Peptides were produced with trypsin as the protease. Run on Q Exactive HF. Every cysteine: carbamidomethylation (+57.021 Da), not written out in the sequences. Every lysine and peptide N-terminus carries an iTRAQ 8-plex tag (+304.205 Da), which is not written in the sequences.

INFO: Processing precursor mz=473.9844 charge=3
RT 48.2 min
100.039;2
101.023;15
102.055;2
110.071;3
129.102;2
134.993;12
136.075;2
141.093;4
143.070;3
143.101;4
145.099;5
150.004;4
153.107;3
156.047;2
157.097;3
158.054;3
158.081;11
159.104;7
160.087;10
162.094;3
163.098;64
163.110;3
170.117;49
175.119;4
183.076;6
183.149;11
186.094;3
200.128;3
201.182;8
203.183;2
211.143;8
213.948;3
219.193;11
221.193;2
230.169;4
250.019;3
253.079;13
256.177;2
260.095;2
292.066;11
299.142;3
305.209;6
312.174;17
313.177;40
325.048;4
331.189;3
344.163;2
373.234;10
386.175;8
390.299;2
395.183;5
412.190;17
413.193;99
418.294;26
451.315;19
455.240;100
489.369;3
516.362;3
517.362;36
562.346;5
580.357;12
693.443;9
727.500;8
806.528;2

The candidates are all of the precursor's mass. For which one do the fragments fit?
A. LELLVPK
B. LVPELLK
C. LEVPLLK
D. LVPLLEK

Final answer: D, LVPLLEK.

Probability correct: 99%
Fragment annotation: y1+ (451.315), y2+ (580.357), y3+ (693.443), y4+ (806.528), b1+ (418.294), b2+ (517.362), b4+ (727.500), y2-H2O+ (562.346), a1+ (390.299), a2+ (489.369), E immonium (102.055), intact tag (305.209)